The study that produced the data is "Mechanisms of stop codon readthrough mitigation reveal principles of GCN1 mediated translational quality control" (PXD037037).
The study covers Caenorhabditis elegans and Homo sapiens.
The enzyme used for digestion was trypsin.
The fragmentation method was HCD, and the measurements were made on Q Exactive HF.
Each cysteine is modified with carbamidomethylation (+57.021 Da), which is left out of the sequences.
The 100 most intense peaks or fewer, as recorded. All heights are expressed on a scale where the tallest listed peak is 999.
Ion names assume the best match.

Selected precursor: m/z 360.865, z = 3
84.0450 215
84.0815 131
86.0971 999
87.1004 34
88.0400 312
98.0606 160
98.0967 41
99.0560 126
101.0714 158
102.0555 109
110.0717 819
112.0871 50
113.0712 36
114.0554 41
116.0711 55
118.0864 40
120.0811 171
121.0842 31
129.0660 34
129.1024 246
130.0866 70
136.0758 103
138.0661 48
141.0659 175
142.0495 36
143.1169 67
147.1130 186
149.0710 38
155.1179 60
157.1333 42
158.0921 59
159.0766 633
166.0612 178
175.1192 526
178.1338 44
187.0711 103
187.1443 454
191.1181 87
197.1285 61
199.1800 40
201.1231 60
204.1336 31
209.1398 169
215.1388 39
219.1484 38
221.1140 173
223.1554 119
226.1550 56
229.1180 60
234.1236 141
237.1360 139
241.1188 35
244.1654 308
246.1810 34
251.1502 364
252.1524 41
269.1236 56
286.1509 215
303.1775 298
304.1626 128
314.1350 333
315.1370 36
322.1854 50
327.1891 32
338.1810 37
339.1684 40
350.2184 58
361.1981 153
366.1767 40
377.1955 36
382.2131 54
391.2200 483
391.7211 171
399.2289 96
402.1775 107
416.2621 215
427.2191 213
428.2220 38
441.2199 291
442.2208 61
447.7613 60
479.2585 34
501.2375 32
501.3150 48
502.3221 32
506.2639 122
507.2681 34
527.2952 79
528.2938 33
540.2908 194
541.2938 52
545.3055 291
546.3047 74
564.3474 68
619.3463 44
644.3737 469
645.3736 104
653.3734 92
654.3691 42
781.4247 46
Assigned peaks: 175.1192: y1, 303.1775: y2, 416.2621: y3, 545.3055: y4, 644.3737: y5, 781.4247: y6, 391.2200: y6++, 447.7613: y7++, 187.0711: b2, 158.0921: y1-NH3, 286.1509: y2-NH3, 527.2952: y4-H2O, 382.2131: y6-H2O++, 88.0400: a1, 159.0766: a2, 201.1231: int. VE-CO, 209.1398: int. HV-CO, 223.1554: int. LH-CO, 229.1180: int. VE, 237.1360: int. HV, 251.1502: int. LH, 322.1854: int. ALH, 350.2184: int. LHV, 366.1767: int. HVE, 479.2585: int. LHVE, 84.0450: immonium E-H2O, 86.0971: immonium L/I, 101.0714: immonium Q, 102.0555: immonium E, 110.0717: immonium H, 112.0871: immonium R-NH3, 87.1004: immonium L/I isotope, 252.1524: int. LH isotope, 391.7211: y6++ isotope, 528.2938: y4-H2O isotope, 546.3047: y4 isotope, 645.3736: y5 isotope
Best hit: DALHVELQR, 99%
Formula: C46H77N15O15
Theoretical neutral mass: 1079.5724 Da
Bonds covered: 7 of 8
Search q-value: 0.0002
From protein: Ig-like domain-containing protein (wrk-1, Q5WRR1)
Residues: 415-423